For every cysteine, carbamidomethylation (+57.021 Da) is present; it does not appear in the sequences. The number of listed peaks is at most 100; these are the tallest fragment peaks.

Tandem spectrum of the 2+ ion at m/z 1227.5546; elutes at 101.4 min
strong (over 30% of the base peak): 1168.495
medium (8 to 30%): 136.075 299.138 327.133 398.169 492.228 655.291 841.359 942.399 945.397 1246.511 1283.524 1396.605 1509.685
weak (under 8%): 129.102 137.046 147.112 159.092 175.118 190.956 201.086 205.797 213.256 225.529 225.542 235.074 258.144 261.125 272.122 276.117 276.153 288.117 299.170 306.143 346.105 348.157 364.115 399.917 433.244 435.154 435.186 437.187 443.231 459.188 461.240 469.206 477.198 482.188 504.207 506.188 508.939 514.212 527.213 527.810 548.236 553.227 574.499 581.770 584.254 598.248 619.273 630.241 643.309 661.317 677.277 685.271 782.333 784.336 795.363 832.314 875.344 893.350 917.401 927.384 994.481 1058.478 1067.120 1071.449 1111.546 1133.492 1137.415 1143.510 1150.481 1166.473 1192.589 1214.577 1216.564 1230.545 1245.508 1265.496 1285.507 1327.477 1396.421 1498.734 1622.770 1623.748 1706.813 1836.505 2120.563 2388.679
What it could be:
#1 YYAAESM(ox)LILDPETGEYSEEK (prob. 99%)
Chemical formula: C108H160N22O41S
Monoisotopic mass: 2453.0832 Da
Bond coverage: 17 of 20
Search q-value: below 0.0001
Fragment matches: y1-H2O (129.102); immonium Y (136.075); y1 (147.112); int(AE) (201.086); int(SM(ox)) (235.074); y2-H2O (258.144); int(M(ox)L) (261.125); int(AAE) (272.122); y2 (276.153); int(AES) (288.117); a2 (299.138); int(YAA) (306.143); b2 (327.133); int(ESM(ox)-H2O) (346.105); int(SM(ox)L) (348.157); int(ESM(ox)) (364.115); b3 (398.169); int(AESM(ox)) (435.154); int(YAAE) (435.186); int(SM(ox)LI) (461.240); b4 (469.206); int(ESM(ox)L) (477.198); y4 (492.228); int(PETGE) (514.212); b5 (598.248); y5 (655.291); int(PETGEY) (677.277); y6 (784.336); b7 (832.314); y7 (841.359); a8 (917.401); b8-H2O (927.384); y8 (942.399); b8 (945.397); b9-CH4SO (994.481); b9 (1058.478); y9 (1071.449); y10-H2O (1150.481); y10 (1168.495); y11 (1283.524); y12 (1396.605); y13 (1509.685); y14 (1622.770)

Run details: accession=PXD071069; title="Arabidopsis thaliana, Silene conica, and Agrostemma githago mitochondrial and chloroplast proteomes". The sample: organism: Arabidopsis thaliana; strain: Col-0; material: purified chloroplasts from rosette leaves; time: about 9 weeks after sowing; medium: potting mix, short day (10 h light); extract: PreOmics iST lysis, S-trap tryptic digest. Proteins were cut into peptides with trypsin. Note that the data were acquired on Q Exactive HF with HCD fragmentation.